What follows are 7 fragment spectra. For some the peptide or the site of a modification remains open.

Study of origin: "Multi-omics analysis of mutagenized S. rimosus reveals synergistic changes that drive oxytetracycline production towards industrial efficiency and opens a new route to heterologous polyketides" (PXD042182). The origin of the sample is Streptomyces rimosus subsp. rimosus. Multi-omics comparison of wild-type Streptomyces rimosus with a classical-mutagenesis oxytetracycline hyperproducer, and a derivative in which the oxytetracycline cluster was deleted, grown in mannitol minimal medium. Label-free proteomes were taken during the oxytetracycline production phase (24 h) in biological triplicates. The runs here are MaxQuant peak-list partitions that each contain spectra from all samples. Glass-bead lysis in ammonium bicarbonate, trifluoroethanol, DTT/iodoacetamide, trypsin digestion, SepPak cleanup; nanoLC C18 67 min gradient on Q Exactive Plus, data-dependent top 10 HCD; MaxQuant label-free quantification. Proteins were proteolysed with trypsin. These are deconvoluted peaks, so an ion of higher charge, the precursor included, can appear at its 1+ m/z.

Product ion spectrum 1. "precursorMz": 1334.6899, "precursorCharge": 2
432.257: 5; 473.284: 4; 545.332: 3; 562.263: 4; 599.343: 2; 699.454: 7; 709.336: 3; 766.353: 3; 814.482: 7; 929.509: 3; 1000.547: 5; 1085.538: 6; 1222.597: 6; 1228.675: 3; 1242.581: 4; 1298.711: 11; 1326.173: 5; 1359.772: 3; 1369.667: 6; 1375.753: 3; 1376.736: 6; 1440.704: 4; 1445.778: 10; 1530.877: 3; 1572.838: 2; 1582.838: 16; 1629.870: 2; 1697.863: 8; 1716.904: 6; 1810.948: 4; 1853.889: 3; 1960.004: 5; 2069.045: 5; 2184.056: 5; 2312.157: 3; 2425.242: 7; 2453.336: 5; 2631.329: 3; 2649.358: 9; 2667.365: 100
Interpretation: LELKDEELDHFAGQLDDIIGAVAR at M+1 [0.99]
Chemical formula: C117H187N31O40
Monoisotopic mass: 2666.3552 Da
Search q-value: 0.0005
From protein: Aspartyl/glutamyl-tRNA(Asn/Gln) amidotransferase subunit C (gatC, A0ABY3YXZ2)
Taxon: Streptomyces rimosus
Observed mass: 2667.365 Da (M+1 peak)
What each peak is:
473.284 → y5+
699.454 → y7+
814.482 → y8+
929.509 → y9+
1298.711 → y13+
1445.778 → y14+
1582.838 → y15+
1697.863 → y16+
1810.948 → y17+
2069.045 → y19+
2184.056 → y20+
2312.157 → y21+
2425.242 → y22+
599.343 → b5+
1085.538 → b9+
1222.597 → b10+
1369.667 → b11+
1440.704 → b12+
1853.889 → b16+
2667.365 → p+

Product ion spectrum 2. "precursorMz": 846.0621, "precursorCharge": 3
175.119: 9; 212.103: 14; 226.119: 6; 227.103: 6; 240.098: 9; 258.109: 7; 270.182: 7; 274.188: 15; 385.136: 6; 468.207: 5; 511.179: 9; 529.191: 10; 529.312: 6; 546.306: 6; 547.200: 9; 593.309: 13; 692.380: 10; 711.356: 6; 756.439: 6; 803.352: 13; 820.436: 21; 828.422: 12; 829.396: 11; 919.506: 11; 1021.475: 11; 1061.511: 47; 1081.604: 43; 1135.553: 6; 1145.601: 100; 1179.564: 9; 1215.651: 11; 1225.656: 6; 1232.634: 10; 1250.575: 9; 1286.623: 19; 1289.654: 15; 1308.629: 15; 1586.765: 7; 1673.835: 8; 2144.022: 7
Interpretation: GTAYDDDVLGKDPQPATMDHYVK [0.60]
Observed mass: 2535.164 Da
What each peak is:
546.306 → y4+
1061.511 → y9+
1286.623 → y11+
1586.765 → y14+
2144.022 → y19+
212.103 → b3-H2O+

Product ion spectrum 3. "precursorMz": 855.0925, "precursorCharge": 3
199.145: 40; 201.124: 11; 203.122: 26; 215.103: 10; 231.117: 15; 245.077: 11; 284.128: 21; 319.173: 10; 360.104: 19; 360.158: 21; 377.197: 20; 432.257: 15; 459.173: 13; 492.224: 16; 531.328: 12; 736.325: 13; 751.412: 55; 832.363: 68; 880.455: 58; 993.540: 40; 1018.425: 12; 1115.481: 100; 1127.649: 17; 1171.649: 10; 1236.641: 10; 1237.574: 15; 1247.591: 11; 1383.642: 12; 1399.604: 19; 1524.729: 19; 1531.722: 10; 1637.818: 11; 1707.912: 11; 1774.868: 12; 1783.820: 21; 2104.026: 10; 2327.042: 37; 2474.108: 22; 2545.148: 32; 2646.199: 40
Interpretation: VMEVLSEHLC(cam)QGWLEGYVLSGR at M+1 [0.99]
Chemical formula: C113H176N30O34S2
Monoisotopic mass: 2561.2407 Da
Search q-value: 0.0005
From protein: Probable phosphoketolase (xfp, A0ABY3YVD1)
Taxon: Streptomyces rimosus
Observed mass: 2562.256 Da (M+1 peak)
What each peak is:
319.173 → y3+
432.257 → y4+
531.328 → y5+
751.412 → y7+
880.455 → y8+
993.540 → y9+
1236.641 → y11+
1524.729 → y13+
1637.818 → y14+
1774.868 → y15+
2104.026 → y18+
231.117 → b2+
360.158 → b3+
1383.642 → b12+
203.122 → a2+

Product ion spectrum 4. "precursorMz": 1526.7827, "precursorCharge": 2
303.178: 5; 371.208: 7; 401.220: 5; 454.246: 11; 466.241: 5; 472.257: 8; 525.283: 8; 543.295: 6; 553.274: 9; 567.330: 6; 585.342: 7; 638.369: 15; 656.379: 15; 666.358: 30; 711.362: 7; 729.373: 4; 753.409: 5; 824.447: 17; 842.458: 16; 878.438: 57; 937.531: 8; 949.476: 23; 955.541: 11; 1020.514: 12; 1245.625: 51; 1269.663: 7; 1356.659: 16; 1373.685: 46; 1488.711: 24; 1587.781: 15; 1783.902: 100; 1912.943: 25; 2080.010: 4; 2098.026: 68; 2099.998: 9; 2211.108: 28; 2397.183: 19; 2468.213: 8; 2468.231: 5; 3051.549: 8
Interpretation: ALTWLAWLGQEPVVDQPQAAPDLSYGAR [0.98]
Chemical formula: C140H210N36O41
Monoisotopic mass: 3051.5454 Da
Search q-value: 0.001
From protein: Chaperone protein ClpB (clpB, A0ABY3Z426)
Taxon: Streptomyces rimosus
Observed mass: 3051.551 Da
What each peak is:
303.178 → y3+
466.241 → y4+
553.274 → y5+
666.358 → y6+
878.438 → y8+
949.476 → y9+
1020.514 → y10+
1245.625 → y12+
1373.685 → y13+
1488.711 → y14+
1587.781 → y15+
1783.902 → y17+
1912.943 → y18+
2098.026 → y20+
2211.108 → y21+
2397.183 → y22+
2468.213 → y23+
472.257 → b4+
585.342 → b5+
656.379 → b6+
842.458 → b7+
955.541 → b8+
1269.663 → b11+
1356.659 → y13-NH3+
2080.010 → y20-H2O+
454.246 → b4-H2O+
567.330 → b5-H2O+
638.369 → b6-H2O+
824.447 → b7-H2O+
937.531 → b8-H2O+
371.208 → WLA internal
401.220 → LTW internal

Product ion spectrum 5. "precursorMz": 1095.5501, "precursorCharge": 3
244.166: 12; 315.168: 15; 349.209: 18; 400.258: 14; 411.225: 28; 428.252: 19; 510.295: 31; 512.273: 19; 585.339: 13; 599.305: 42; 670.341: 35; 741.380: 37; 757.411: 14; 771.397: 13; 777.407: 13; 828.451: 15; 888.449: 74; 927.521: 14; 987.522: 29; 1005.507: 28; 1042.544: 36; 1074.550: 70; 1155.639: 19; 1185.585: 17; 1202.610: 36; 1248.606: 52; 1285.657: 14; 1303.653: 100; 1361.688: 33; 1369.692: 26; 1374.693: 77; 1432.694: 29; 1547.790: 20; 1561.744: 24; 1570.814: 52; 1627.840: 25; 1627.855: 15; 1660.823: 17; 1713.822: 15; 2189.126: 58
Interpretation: IGSGIITDAVDLEAGDEGPVATQSVFAASYTTK at M+1 [0.99]
Chemical formula: C143H227N35O53
Monoisotopic mass: 3282.6143 Da
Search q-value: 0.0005
From protein: Acryloyl-CoA reductase electron transfer subunit beta (acrA, A0ABY3ZAH2)
Taxon: Streptomyces rimosus
Observed mass: 3283.628 Da (M+1 peak)
What each peak is:
349.209 → y3+
512.273 → y4+
599.305 → y5+
670.341 → y6+
741.380 → y7+
888.449 → y8+
987.522 → y9+
1074.550 → y10+
1202.610 → y11+
1303.653 → y12+
1374.693 → y13+
1570.814 → y15+
1627.840 → y16+
315.168 → b4+
428.252 → b5+
757.411 → b8+
828.451 → b9+
927.521 → b10+
1042.544 → b11+
1155.639 → b12+
1713.822 → b18+
1185.585 → y11-NH3+
1285.657 → y12-H2O+
400.258 → a5+

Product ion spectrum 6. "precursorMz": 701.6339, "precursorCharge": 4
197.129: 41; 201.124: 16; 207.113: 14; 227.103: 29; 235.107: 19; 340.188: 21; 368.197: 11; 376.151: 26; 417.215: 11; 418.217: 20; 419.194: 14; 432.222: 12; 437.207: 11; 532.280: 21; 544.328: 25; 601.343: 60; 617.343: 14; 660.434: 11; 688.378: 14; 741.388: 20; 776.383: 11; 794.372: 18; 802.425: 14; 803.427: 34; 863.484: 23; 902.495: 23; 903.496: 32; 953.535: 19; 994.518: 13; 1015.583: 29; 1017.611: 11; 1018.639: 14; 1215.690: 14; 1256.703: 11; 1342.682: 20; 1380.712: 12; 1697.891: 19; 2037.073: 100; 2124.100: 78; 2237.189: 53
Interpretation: AYVLDSALRPVAPSVTGELYVGGAGLAR at M+1 [0.60]
Observed mass: 2802.506 Da (M+1 peak)
What each peak is:
544.328 → y6+
601.343 → y7+
863.484 → y9+
235.107 → b2+
1256.703 → b12+
1697.891 → b17+
207.113 → a2+

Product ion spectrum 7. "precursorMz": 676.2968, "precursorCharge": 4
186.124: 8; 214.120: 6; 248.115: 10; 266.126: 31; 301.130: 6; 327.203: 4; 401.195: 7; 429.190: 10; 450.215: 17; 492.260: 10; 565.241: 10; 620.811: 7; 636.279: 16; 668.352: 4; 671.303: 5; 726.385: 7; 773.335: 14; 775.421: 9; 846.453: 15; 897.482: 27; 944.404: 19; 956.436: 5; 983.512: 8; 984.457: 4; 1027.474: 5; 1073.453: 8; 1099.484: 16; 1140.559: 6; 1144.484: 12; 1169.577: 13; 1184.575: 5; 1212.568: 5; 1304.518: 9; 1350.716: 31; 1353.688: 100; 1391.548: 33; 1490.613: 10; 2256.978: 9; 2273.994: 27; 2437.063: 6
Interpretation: GAHYPASK(cam)DDLVSC(cam)AEGNHADSGMR [0.55]; GAHYPASKD(cam)DLVSC(cam)AEGNHADSGMR [0.10]
Observed mass: 2701.158 Da
What each peak is (best match):
450.215 → y4+
565.241 → y5+
636.279 → y6+
773.335 → y7+
944.404 → y9+
1073.453 → y10+
1144.484 → y11+
1304.518 → y12+
1391.548 → y13+
1490.613 → y14+
2273.994 → y21+
2437.063 → y22+
266.126 → b3+
429.190 → b4+
984.457 → b9+
1099.484 → b10+
1212.568 → b11+
2256.978 → y21-NH3+
248.115 → b3-H2O+
401.195 → a4+
1184.575 → a11+
301.130 → HY internal
671.303 → PASK(cam)DD internal